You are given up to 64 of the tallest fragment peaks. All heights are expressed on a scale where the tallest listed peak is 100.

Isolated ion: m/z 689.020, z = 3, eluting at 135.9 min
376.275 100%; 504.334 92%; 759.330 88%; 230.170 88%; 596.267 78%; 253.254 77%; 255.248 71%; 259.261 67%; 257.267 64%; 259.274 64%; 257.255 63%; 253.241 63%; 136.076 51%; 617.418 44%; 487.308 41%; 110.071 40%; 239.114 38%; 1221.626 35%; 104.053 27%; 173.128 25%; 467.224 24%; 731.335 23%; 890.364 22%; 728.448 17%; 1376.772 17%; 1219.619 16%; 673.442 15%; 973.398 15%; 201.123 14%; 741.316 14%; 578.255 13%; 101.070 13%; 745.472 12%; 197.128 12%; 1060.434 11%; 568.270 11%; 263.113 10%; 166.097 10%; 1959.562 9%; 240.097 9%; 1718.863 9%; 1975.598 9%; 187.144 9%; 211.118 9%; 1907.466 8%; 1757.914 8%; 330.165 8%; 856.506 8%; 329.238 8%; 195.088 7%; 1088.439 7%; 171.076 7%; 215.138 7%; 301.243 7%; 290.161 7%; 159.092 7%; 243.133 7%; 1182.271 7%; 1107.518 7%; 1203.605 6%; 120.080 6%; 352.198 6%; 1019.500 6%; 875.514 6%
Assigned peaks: 376.275 [y1], 504.334 [y2], 759.330 [b6], 230.170 [whole tag], 596.267 [b5], 136.076 [imm(Y)], 617.418 [y3], 487.308 [y2-NH3], 110.071 [imm(H)], 239.114 [b2], 104.053 [imm(M)], 173.128 [internal SL-CO], 467.224 [b4], 731.335 [a6], 890.364 [b7], 728.448 [y4-NH3], 201.123 [internal SL], 741.316 [b6-H2O], 578.255 [b5-H2O], 101.070 [imm(Q)], 745.472 [y4], 197.128 [internal TI-H2O], 1060.434 [b9-H2O], 568.270 [a5], 187.144 [internal TI-CO], 211.118 [a2], 330.165 [internal TID], 856.506 [y5-H2O], 215.138 [internal TI], 243.133 [internal LE], 352.198 [b3]
Candidate sequences: {"HTIDEYMTSLEQLQK[+229.1629]": "99%"}
Cleavages seen: 10 of 14; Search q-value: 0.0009; Species: Mytilus galloprovincialis

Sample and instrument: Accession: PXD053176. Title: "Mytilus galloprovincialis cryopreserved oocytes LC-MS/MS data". organism=Mytilus galloprovincialis. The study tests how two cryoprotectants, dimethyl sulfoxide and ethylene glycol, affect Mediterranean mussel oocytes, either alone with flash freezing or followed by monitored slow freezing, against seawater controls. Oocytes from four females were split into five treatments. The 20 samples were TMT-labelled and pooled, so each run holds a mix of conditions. Sample details: material: oocytes; multiplexed conditions: seawater control, DMSO 1.5 M, ethylene glycol 1.5 M, each cryoprotectant with flash freezing or monitored slow freezing; fraction: 5. Proteolysis was carried out with trypsin. Instrument for these spectra: LTQ Orbitrap Elite.